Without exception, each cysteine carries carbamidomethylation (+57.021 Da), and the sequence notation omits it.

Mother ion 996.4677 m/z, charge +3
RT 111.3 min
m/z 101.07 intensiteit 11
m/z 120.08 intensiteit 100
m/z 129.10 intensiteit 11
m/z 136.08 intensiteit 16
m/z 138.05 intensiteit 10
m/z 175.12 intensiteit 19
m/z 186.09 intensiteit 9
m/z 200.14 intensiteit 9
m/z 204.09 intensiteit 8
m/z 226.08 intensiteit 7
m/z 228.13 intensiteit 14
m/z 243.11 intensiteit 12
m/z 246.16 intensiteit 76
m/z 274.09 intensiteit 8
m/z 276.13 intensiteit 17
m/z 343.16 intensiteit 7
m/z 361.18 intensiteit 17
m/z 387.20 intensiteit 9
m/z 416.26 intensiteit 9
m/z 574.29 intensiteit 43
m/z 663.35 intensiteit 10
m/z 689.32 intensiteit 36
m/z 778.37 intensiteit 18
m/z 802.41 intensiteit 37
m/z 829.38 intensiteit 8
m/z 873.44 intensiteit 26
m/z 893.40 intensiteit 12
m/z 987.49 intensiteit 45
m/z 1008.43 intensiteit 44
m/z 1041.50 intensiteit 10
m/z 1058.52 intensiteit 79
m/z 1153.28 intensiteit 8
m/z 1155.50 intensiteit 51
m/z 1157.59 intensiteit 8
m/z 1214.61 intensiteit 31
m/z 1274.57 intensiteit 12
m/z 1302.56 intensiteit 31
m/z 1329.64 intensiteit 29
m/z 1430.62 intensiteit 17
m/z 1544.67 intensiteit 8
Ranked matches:
- TERIYDDDFFQNLDGVANALDNVDAR via the M+1 peak: 90%
Modified residues: none | Formula: C128H192N36O47 | Intensity explained: 93% | Precursor neutral mass: 2986.381 Da (M+1 peak)
Peak identities: imm Q = 101.07 | imm F = 120.08 | imm Y = 136.08 | y1 = 175.12 | int. AN = 186.09 | int. NL-CO = 200.14 | int. NL = 228.13 | int. QN = 243.11 | y2 = 246.16 | int. FQ = 276.13 | int. NLD = 343.16 | y3 = 361.18 | b3 = 387.20 | y5 = 574.29 | b5 = 663.35 | y6 = 689.32 | b6 = 778.37 | y7 = 802.41 | b13++ = 829.38 | y8 = 873.44 | b7 = 893.40 | y9 = 987.49 | b8 = 1008.43 | y10-NH3 = 1041.50 | y10 = 1058.52 | b9 = 1155.50 | y11 = 1157.59 | y12 = 1214.61 | a10 = 1274.57 | b10 = 1302.56 | y13 = 1329.64 | b11 = 1430.62 | b12 = 1544.67

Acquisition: Sample species: Homo sapiens. Recorded for this sample: material: T lymphocyte nuclei; silac mix: resting vs IL-2 stimulated 5 min. Peptide fragmentation: HCD.